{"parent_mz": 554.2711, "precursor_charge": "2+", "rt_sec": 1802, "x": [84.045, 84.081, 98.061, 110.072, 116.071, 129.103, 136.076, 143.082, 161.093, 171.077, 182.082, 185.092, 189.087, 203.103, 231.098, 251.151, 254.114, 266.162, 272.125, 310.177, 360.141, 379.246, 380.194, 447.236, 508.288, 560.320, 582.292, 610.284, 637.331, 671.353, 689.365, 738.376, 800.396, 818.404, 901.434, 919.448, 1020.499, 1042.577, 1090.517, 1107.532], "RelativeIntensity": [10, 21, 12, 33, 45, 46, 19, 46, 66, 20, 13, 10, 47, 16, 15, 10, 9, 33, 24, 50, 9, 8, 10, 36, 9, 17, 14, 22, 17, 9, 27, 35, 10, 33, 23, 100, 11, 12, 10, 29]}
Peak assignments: 182.082 (y1 +Y), 310.177 (y2 +K), 447.236 (y3 +H), 560.320 (y4 +L), 689.365 (y5 +E), 818.404 (y6 +E), 919.448 (y7 +T), 1020.499 (y8 +T), 189.087 (b2 +ST), 671.353 (y5-H2O), 800.396 (y6-H2O), 901.434 (y7-H2O), 171.077 (b2-H2O), 272.125 (b3-H2O), 161.093 (a2), 1107.532 (precursor), 185.092 (int(TT-H2O)), 203.103 (int(TT)), 231.098 (int(TE)), 251.151 (int(LH)), 266.162 (int(HK)), 360.141 (int(TEE)), 379.246 (int(LHK)), 380.194 (int(ELH)), 508.288 (int(ELHK)), 84.045 (imm E-H2O), 84.081 (imm K-NH3), 110.072 (imm H), 136.076 (imm Y)
Sequences that fit:
* STTEELHKY (prob. 99%)
Mods: none
Monoisotopic mass: 1106.5244 Da
Precursor mass error: +2.9 ppm
Backbone bonds with an ion: 8 of 8
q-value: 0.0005
Species: Homo sapiens

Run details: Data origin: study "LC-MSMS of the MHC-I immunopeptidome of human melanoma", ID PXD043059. The sample was prepared from Homo sapiens. Sample details: extract: MHC class I immunoprecipitated peptides. Digestion enzyme: none used. Instrument = orbitrap.